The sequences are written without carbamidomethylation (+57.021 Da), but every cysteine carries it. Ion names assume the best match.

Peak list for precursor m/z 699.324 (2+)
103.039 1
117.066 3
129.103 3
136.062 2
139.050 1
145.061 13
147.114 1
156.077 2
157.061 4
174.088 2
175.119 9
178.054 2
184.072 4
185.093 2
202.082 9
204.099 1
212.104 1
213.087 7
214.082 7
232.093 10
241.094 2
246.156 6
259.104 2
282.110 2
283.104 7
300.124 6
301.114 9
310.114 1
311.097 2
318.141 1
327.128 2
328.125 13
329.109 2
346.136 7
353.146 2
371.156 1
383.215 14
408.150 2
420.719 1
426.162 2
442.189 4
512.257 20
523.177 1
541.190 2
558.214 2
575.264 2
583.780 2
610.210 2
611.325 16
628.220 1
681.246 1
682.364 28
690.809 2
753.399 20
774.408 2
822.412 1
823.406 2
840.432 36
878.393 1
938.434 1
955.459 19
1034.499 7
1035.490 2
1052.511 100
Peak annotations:
- y1, 175.119
- y2, 246.156
- y3, 383.215
- y4, 512.257
- y5, 611.325
- y6, 682.364
- y7, 753.399
- y8, 840.432
- y8++, 420.719
- y9, 955.459
- y10, 1052.511
- y11++, 583.780
- b2, 145.061
- b3, 232.093
- b4, 346.136
- b6, 558.214
- y8-NH3, 823.406
- y9-NH3, 938.434
- y10-H2O, 1034.499
- y10-NH3, 1035.490
- y11-NH3++, 575.264
- b3-H2O, 214.082
- b4-H2O, 328.125
- b4-NH3, 329.109
- b5-NH3, 426.162
- b6-NH3, 541.190
- b7-NH3, 628.220
- a2, 117.066
- a3, 204.099
- a4, 318.141
- precursor-NH3++, 690.809
- int. SN-CO, 174.088
- int. SN-H2O, 184.072
- int. PD-CO, 185.093
- int. SN, 202.082
- int. NP, 212.104
- int. PD, 213.087
- int. GSN-H2O, 241.094
- int. GSN, 259.104
- int. NPD, 327.128
- int. PDSA, 371.156
Top hit: SGSNPDSAAVEHAR, 99%
Molecular formula: C55H88N20O23; Calculated monoisotopic mass: 1396.6331 Da; Bonds covered: 12 of 13; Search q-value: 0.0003; Source protein: Cell division control protein 12 (CDC12, P32468); Stretches of unproven order: S1-G2

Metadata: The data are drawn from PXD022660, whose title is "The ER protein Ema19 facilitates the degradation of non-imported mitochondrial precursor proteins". Species in the dataset: Chlamydomonas reinhardtii and Saccharomyces cerevisiae. Recorded for this sample: material: cell lysate; medium: full medium with 2% glucose; extract: GFP-Trap co-immunoprecipitation, on-bead tryptic digest. Digestion: trypsin. The spectra were recorded on Q Exactive HF. Fragment peaks have been charge-reduced to 1+ wherever their charge could be determined.